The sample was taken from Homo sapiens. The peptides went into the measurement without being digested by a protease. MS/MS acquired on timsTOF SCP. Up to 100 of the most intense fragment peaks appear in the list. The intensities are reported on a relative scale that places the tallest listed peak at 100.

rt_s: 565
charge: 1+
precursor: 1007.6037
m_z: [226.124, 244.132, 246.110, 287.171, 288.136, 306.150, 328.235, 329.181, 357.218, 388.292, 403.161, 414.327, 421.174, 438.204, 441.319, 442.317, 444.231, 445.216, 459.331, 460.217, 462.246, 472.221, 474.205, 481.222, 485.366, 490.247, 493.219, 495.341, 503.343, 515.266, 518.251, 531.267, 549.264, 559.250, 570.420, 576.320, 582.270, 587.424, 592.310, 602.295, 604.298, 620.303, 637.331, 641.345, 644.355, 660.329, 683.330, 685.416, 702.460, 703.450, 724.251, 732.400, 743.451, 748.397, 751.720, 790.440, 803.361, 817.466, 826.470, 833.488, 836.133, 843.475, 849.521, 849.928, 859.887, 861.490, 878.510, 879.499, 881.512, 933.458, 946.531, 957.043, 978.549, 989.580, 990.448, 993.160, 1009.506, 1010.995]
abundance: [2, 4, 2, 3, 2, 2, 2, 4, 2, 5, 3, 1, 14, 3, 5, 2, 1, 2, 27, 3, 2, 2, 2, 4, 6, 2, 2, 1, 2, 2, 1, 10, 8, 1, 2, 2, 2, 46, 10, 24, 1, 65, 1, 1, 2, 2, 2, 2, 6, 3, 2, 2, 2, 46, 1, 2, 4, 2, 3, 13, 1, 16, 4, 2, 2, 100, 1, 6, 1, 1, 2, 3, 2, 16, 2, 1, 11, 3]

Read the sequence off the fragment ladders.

The precursor appears at m/z 1007.6037 with charge 1+; its neutral mass is 1006.596 Da.

The y series is read from the C-terminus and starts from water plus a proton (19.018):
y 388.292: +369.274 = a gap (residues unknown)
y 459.331: +71.039 = A
y 587.424: +128.093 = K
y 702.460: +115.036 = D
y 849.521: +147.061 = F
Step from the last y ion to MH+: 158.08 = a gap consistent with A + S, or G + T

b series, N-terminal residue first, counted from a proton (1.007):
b 306.150: +305.143 = a gap (residues unknown)
b 421.174: +115.024 = D
b 549.264: +128.090 = K
b 620.303: +71.039 = A
b 748.397: +128.094 = K
b 861.490: +113.093 = L/I
What is left from the last b ion to MH+ less water: 128.10 = K

What the steps support is <gap 158.08>FDKAKLK; they leave the rest open. Each L may be isoleucine.

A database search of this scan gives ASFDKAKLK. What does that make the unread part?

The gap of 158.08 is AS, calculated 158.069.
Its calculated mass is 1006.581 Da, and the precursor gives 1006.596.

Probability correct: 0.99
Annotation: y3 = 388.292 | y4 = 459.331 | y5 = 587.424 | y6 = 702.460 | y7 = 849.521 | b3 = 306.150 | b4 = 421.174 | b5 = 549.264 | b6 = 620.303 | b7 = 748.397 | b8 = 861.490 | y4-H2O = 441.319 | y6-NH3 = 685.416 | b4-H2O = 403.161 | b5-H2O = 531.267 | b6-H2O = 602.295 | b8-H2O = 843.475 | a6 = 592.310 | a8 = 833.488 | precursor-H2O = 989.580 | internal DK = 244.132 | internal KAK = 328.235 | y4-H2O M+1 = 442.317